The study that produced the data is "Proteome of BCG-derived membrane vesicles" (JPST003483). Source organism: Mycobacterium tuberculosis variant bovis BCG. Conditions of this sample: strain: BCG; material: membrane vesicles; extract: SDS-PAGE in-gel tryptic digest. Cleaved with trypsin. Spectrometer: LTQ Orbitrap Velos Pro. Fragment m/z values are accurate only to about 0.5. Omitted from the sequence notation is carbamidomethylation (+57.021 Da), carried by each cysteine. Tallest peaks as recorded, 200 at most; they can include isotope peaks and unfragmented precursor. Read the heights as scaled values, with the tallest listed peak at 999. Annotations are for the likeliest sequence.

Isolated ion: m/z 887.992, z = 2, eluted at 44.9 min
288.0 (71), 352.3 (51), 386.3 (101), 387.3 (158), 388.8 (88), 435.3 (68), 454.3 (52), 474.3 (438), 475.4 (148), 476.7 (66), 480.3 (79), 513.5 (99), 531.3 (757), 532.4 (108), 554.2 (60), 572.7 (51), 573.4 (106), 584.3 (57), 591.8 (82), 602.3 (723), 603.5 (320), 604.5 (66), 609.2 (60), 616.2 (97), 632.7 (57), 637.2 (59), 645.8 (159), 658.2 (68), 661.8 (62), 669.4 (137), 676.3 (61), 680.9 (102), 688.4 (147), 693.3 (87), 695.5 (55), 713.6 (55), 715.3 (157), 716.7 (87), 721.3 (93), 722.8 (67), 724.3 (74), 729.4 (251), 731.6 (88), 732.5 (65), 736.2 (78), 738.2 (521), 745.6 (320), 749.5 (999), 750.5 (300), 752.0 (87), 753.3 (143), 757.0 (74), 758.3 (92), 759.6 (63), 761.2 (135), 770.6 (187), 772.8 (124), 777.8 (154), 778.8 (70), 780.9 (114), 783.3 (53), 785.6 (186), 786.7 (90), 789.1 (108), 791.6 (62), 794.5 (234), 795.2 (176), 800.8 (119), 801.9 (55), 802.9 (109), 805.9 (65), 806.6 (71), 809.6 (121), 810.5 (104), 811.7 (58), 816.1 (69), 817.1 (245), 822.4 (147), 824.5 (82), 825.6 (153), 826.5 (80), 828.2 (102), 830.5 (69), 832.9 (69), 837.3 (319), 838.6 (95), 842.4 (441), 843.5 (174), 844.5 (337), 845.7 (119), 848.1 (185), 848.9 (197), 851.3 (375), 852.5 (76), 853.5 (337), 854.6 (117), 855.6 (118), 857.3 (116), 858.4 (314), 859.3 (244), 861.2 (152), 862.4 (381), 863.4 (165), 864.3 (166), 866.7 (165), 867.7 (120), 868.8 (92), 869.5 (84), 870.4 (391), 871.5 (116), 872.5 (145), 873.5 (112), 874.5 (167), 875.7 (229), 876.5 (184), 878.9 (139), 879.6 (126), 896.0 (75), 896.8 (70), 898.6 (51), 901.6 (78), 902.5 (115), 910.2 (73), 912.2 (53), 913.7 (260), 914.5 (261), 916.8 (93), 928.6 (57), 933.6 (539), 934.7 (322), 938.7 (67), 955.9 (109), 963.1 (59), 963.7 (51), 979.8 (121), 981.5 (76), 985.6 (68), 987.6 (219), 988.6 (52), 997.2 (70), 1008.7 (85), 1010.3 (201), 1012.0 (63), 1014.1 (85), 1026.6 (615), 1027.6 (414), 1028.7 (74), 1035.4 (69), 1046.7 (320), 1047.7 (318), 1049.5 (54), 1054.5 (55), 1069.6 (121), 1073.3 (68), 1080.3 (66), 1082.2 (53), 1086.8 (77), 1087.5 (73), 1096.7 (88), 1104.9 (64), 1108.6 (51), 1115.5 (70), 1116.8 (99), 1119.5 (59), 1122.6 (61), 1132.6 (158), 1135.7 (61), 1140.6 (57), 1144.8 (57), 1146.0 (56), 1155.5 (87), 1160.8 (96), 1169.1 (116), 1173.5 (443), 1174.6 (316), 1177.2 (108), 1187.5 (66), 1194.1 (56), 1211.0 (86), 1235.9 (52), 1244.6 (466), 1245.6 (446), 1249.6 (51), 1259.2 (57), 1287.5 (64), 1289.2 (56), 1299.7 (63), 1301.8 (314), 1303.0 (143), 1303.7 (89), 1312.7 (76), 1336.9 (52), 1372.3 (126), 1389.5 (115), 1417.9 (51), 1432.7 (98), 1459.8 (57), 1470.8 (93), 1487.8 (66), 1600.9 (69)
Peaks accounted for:
* 387.3 = y3
* 474.3 = y4
* 531.3 = y5
* 602.3 = y6
* 749.5 = y7
* 862.4 = y8
* 933.6 = y9
* 1046.7 = y10
* 616.2 = b6
* 729.4 = b7
* 842.4 = b8
* 913.7 = b9
* 1026.6 = b10
* 1173.5 = b11
* 1244.6 = b12
* 1301.8 = b13
* 1487.8 = b15
* 1600.9 = b16
* 824.5 = b8-H2O
* 1470.8 = b15-NH3 or y14-H2O
* 878.9 = precursor-H2O²⁺
* 475.4 = y4 iso1
* 532.4 = y5 iso1
* 750.5 = y7 iso1
* 843.5 = b8 iso1
* 863.4 = y8 iso1
* 934.7 = y9 iso1
* 1027.6 = b10 iso1
* 1174.6 = b11 iso1
* 1245.6 = b12 iso1
Peptide candidates:
* ASQEAELLALFAGSVLR | 0.99
Monoisotopic mass: 1773.9625 Da
Share of listed intensity explained: 35%
Bonds covered: 11 of 16
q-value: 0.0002
Protein's organism: Mycobacterium tuberculosis
Neutral mass: 1773.969 Da
Order not shown by the fragments: A1-E6